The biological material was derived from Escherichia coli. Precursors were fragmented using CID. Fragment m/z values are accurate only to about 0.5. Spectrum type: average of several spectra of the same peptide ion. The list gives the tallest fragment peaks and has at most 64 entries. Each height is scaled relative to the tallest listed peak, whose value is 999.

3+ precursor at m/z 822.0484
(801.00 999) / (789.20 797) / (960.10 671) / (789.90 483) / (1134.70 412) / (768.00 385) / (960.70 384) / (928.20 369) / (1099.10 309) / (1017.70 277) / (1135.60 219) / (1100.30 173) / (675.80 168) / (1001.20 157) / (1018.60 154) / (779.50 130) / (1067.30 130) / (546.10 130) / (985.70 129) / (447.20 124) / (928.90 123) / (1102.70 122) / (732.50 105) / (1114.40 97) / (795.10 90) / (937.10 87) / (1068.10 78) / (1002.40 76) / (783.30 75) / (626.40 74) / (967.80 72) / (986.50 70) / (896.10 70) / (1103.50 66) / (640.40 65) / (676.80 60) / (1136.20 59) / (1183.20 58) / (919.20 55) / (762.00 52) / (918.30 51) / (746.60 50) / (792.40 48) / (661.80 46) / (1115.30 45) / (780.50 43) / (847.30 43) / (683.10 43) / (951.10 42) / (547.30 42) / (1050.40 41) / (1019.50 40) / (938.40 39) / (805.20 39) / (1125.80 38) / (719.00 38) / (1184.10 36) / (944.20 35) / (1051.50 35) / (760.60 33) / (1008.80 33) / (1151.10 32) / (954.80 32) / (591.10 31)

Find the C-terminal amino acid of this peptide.
Arginine, R.

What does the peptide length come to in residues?
A total of 22 residues.

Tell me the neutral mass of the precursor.
Result 2463.123 Da; calc: (m/z − 1.00728) × 3.

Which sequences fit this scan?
{"VPAYDPEAVAEHAIGM[+15.9949]M[+15.9949]M[+15.9949]TLNR": "very high"}

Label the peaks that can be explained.
y21^3+ at 789.20 | y17^2+ at 960.10 | y20^2+ at 1134.70 | y19^2+ at 1099.10 | y18^2+ at 1017.70 | b13^2+ at 675.80 | y8 at 1001.20 | b5 at 546.10 | b14^2+ at 732.50 | y9 at 1114.40 | y11^2+ at 661.80 | y9 M+1 at 1115.30 | y7 at 944.20

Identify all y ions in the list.
y7, y8, y9, y11, y17, y18, y19, y20 and y21.

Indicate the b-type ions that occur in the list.
b5, b13 and b14.

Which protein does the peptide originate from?
D-lactate dehydrogenase (ldhA, P52643), residues 97 to 118.

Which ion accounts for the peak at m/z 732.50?
The signal at m/z 732.50 is annotated b14^2+: the first 14 residues (VPAYDPEAVAEHAI), charge 2+.